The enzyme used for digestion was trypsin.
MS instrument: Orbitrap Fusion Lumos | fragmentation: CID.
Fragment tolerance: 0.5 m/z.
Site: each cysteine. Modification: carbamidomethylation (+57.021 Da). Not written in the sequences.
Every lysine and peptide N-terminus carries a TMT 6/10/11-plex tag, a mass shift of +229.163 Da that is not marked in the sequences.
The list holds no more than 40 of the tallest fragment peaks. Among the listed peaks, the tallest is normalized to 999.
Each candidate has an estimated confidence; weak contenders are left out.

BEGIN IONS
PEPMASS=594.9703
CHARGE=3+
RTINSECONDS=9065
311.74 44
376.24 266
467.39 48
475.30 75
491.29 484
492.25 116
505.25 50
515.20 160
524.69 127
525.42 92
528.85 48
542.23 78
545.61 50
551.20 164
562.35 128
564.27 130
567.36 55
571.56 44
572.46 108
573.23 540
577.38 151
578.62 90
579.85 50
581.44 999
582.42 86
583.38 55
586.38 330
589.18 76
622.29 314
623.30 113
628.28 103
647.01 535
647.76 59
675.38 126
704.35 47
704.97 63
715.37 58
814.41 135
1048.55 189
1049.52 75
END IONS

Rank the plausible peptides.
QAEM(ox)LDDLMDK [99%]

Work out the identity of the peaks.
311.74 (y3++); 376.24 (y1); 467.39 (b6++); 491.29 (y2); 492.25 (y2 isotope); 524.69 (b7++); 572.46 (b8-H2O++); 581.44 (b8++); 589.18 (parent-H2O+++); 622.29 (y3); 623.30 (y3 isotope); 647.01 (b9++); 1048.55 (b7); 1049.52 (b7 isotope)